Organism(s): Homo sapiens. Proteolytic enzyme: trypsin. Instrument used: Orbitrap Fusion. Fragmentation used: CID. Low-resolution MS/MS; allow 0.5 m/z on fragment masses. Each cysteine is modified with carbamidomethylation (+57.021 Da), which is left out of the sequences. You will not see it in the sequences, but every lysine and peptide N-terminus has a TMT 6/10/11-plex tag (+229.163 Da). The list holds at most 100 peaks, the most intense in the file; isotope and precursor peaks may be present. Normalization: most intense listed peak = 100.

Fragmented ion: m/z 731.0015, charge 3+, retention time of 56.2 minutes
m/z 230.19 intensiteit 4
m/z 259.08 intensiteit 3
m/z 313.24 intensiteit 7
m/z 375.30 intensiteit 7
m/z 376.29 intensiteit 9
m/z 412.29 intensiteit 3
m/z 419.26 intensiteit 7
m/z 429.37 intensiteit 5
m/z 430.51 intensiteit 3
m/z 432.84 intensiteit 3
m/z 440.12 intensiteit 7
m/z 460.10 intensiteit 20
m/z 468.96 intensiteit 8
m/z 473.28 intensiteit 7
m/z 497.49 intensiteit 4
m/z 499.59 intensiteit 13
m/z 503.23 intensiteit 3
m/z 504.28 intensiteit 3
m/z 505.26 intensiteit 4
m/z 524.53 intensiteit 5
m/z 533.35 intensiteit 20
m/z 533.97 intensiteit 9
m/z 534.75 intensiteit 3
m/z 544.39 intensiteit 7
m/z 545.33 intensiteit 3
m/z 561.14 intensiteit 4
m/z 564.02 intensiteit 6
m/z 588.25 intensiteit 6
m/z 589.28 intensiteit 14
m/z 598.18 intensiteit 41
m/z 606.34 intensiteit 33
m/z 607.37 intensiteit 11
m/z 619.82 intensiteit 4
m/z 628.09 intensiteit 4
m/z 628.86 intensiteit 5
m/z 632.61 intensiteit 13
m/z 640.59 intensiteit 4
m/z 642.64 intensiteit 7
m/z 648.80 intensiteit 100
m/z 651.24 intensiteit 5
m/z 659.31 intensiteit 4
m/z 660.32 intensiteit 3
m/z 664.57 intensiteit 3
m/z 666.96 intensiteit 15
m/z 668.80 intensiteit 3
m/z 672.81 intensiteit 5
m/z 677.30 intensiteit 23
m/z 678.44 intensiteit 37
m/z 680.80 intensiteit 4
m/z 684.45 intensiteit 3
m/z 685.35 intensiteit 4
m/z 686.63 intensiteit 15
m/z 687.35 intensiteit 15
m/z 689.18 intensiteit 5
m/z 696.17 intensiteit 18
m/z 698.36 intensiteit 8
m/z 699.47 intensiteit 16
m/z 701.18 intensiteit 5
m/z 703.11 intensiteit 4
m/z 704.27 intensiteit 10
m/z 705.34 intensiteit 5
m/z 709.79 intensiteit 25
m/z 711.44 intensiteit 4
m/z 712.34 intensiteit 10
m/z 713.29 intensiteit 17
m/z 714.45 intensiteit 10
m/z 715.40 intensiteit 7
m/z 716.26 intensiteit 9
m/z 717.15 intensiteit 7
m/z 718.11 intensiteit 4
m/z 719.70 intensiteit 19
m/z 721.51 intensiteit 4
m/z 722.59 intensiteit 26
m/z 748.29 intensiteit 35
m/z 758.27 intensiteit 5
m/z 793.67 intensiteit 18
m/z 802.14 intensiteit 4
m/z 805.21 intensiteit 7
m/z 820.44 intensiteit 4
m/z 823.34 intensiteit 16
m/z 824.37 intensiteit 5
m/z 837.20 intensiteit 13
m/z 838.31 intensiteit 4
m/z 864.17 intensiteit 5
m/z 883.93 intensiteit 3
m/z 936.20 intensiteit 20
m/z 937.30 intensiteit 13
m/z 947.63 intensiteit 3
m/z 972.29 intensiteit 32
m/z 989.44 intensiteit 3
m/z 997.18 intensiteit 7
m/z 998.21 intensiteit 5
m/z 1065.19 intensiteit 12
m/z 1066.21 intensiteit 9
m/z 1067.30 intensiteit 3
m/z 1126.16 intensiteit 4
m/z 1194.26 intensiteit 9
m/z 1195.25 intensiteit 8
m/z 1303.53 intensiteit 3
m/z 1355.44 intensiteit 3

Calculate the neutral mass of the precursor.
2189.983 Da, found by subtracting 1.00728 from the m/z and multiplying the difference by 3.

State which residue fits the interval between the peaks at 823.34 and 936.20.
Delta = 112.86; match: leucine or isoleucine (L/I) (residue mass 113.08).

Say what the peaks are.
606.34 (y3 +KDD); 677.30 (y4 +A); 837.20 (y5 +C); 651.24 (b3 +EYE); 823.34 (b5 +AT); 936.20 (b6 +L); 468.96 (b6++); 533.35 (b7++ +E); 598.18 (b8++ +E); 793.67 (b11++ +CCA); 972.29 (b12++ +K); 588.25 (y3-H2O); 659.31 (y4-H2O); 704.27 (b4-H2O); 607.37 (y3 iso1); 705.34 (b4-H2O iso1); 824.37 (b5 iso1); 838.31 (y5 iso1); 937.30 (b6 iso1)

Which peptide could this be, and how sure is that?
EYEATLEECCAKDD, 99%

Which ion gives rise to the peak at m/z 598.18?
Peak m/z 598.18 -> b8++: the first 8 residues (EYEATLEE), charge 2+.